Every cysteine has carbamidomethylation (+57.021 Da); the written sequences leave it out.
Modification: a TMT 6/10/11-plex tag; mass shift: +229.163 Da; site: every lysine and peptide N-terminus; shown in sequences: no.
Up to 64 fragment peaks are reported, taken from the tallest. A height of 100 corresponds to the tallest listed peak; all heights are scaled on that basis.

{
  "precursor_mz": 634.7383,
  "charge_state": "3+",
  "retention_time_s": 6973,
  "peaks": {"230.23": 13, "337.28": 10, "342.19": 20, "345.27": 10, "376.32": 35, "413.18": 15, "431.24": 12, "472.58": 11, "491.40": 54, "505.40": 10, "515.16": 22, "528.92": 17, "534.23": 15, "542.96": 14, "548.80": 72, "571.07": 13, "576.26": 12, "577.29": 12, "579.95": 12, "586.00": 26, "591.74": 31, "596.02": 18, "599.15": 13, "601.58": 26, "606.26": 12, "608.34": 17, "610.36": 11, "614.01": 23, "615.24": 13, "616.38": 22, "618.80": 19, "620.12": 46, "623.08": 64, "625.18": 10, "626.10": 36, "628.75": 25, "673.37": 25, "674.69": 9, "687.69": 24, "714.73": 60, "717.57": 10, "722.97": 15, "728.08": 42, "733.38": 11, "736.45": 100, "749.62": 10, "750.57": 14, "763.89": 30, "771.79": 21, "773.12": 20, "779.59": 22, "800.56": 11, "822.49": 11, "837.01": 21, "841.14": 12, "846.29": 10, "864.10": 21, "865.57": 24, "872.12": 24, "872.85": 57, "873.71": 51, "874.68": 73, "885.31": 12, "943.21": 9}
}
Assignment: DLASVNNLLKK [99%]
Molecular formula: C77[13C]12H155N18[15N]3O23
Error: +0.7 ppm
Matched intensity: 12%
Bond coverage: 7 of 10
Observed mass: 1901.193 Da
Assigned peaks:
ion	m/z
b1	345.27
y1	376.32
b7++	472.58
b4	616.38
y8++	687.69
y9++	722.97
y2	733.38
b10++	763.89
y10++	779.59

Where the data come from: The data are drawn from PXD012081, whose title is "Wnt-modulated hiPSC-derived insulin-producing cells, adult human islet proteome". This one is from Homo sapiens. Sample conditions: run type: fraction series; material: hiPSC-derived pancreatic endocrine cells and adult pancreatic islets (mixed in TMT pool); extract: basic pH reversed-phase peptide fraction. Cleavage enzyme: trypsin. Which instrument and fragmentation? Orbitrap Fusion and CID. Fragment tolerance: 0.5 m/z.